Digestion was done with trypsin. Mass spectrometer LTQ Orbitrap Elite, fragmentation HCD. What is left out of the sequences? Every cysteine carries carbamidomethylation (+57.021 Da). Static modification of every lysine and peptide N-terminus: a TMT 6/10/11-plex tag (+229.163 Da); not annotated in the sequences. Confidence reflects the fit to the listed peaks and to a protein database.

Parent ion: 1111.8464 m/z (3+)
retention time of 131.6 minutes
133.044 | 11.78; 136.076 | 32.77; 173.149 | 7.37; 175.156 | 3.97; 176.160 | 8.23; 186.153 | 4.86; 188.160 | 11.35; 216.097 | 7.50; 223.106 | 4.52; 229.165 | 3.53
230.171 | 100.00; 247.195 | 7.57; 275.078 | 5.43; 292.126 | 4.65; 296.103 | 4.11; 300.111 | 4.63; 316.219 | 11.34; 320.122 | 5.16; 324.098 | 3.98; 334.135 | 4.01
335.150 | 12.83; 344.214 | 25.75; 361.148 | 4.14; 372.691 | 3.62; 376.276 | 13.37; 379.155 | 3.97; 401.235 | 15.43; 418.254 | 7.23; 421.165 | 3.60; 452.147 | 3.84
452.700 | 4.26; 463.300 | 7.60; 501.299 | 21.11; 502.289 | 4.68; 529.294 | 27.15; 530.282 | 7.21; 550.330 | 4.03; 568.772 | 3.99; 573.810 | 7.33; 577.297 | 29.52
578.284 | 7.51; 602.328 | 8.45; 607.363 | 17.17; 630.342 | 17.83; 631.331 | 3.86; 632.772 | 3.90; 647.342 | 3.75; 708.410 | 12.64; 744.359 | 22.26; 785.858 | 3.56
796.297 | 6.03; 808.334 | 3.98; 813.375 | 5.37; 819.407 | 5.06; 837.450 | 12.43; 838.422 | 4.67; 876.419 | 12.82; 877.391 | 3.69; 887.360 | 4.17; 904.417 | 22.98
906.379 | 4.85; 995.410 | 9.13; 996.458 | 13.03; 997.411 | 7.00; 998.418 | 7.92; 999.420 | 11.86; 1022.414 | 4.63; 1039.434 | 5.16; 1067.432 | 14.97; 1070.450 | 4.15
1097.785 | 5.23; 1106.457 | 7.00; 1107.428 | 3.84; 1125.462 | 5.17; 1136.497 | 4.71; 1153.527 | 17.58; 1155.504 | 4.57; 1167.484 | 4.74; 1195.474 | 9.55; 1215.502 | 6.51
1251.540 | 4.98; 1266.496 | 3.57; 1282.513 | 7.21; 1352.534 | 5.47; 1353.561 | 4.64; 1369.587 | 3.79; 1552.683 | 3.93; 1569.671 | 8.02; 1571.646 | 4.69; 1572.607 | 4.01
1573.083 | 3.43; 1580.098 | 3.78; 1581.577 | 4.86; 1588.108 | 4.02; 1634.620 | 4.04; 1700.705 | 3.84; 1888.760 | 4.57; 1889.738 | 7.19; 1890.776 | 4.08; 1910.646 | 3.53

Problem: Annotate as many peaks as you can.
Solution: y1 +K at 376.276, y4 +GSS at 607.363, y5 +T at 708.410, y6 +E at 837.450, y8++ +CR at 577.297, b1 +N at 344.214, b2 +G at 401.235, b3 +Q at 529.294, b4 +T at 630.342, b6 +NC at 904.417, a1 at 316.219, a3 at 501.299, a6 at 876.419, C(cam) immonium at 133.044, Y immonium at 136.076, tag ion at 230.171

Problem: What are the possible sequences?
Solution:
* NGQTNCYQSYSTMSITDCRETGSSK - 0.99

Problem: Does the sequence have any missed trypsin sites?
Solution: The count is 1, after R19.